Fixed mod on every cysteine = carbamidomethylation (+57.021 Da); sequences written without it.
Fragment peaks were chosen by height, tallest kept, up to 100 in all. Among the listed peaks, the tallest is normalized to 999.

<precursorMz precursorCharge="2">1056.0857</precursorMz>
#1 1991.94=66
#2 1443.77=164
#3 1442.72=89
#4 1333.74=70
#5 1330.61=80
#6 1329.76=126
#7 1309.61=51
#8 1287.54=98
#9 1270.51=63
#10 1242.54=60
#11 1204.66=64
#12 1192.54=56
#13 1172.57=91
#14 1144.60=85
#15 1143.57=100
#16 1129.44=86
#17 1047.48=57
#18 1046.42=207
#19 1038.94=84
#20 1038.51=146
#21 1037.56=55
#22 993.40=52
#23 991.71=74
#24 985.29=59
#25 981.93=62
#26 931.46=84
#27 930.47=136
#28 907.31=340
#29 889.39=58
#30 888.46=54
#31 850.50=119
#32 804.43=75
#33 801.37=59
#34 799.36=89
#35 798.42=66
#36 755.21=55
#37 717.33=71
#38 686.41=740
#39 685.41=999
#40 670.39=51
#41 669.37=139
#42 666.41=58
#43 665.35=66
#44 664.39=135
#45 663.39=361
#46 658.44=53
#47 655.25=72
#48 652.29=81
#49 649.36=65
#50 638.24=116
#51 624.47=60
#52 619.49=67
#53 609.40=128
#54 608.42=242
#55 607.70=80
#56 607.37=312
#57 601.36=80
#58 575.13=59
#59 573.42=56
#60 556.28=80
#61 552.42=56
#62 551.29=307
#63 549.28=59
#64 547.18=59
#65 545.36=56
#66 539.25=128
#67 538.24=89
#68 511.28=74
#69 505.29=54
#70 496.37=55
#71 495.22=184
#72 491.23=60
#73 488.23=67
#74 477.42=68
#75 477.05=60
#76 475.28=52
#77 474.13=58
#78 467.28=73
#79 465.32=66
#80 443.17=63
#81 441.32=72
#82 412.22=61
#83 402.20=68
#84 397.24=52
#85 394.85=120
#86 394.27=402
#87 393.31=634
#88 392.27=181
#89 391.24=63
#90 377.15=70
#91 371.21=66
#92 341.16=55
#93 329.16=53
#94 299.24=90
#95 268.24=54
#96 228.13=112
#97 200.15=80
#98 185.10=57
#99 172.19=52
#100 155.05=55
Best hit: NLALSGIISVNVPSEEIVEK
Estimated probability: 99%
Lower-ranked matches: none in contention
Modified residues: none
Error: +2.2 ppm
Matched intensity: 19%
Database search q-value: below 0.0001
Species: Nitrosopumilus maritimus
Observed mass: 2110.157 Da
Order not shown by the fragments: N1-L2, S5-G6, N11-V12, P13-E16, I17-K20
Peaks accounted for: 907.31 [y17++], 669.37 [b7+], 930.47 [y8+], 539.25 [b6-NH3+], 1329.76 [y12+], 850.50 [y16++], 228.13 [b2+], 1143.57 [y10+], 299.24 [b3+], 1442.72 [y13+], 538.24 [b6-H2O+], 1144.60 [y10+ M+1], 931.46 [y8+ M+1], 652.29 [b7-NH3+], 1330.61 [y12+ M+1], 200.15 [a2+], 556.28 [b6+], 488.23 [y4+], 412.22 [b4+], 1242.54 [y11+], 670.39 [b7+ M+1]

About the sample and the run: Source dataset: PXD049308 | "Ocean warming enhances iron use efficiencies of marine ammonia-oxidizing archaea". Taxonomy: Nitrosopumilus maritimus SCM1. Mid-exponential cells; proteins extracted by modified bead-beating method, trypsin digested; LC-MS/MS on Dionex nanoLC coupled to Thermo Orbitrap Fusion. Recorded for this sample: strain: SCM1; material: whole cells; medium: trace metal clean medium with 1 mM ammonia. The digesting enzyme was trypsin. Instrument: Orbitrap Fusion. Expect fragment mass errors of up to 0.5 m/z.